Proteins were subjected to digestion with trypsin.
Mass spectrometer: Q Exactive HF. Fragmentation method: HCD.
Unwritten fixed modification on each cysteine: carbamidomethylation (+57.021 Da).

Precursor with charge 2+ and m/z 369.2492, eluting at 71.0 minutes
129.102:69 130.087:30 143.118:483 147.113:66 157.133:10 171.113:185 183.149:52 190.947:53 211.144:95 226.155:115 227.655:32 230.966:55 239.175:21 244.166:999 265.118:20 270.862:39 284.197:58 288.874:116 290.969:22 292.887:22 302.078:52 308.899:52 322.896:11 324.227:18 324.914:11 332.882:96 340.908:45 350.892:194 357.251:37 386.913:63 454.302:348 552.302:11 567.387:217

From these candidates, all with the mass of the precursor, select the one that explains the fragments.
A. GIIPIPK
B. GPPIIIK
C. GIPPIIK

A, which is GIIPIPK. The matched b and y ions number 8 for A, 1 for B and 4 for C.

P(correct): 95%
Close rivals: GILPIPK (5%)
Fragment annotation for the first candidate: 244.166 y2, 143.118 a2, 454.302 y4, 567.387 y5, 171.113 b2, 226.155 y2-18, 211.144 int(IP), 129.102 y1-18, 147.113 y1, 284.197 b3, 183.149 int(IP-28), 357.251 y3, 227.655 y4^2, 130.087 y1-17, 324.227 int(IIP)